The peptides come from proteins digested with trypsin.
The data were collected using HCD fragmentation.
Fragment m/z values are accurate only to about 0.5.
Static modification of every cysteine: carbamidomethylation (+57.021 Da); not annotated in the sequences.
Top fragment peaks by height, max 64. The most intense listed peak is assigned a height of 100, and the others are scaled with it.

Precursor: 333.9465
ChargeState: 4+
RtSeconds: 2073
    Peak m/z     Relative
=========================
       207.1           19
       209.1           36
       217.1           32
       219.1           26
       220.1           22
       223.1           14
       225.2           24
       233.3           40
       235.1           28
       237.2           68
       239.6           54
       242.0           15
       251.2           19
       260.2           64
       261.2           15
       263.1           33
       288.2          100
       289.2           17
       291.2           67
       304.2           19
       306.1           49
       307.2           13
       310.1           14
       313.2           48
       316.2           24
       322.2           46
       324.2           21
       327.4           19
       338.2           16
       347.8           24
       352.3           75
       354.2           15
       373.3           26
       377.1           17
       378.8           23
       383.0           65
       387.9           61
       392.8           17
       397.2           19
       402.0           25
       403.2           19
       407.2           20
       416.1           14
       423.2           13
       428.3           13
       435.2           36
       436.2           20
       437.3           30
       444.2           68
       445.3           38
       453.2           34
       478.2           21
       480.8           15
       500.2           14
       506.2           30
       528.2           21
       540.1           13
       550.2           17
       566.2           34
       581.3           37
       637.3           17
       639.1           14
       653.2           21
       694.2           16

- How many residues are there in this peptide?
  Number of residues: 12.

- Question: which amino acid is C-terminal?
  Lysine (K)

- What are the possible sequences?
  - SVHSEVLHALLK | confident, 99%

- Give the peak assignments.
  444.2 [y4], 260.2 [y2], 581.3 [y5], 373.3 [y3], 347.8 [y6^2], 324.2 [b3], 397.2 [y7^2], 480.8 [b9^2], 540.1 [b5]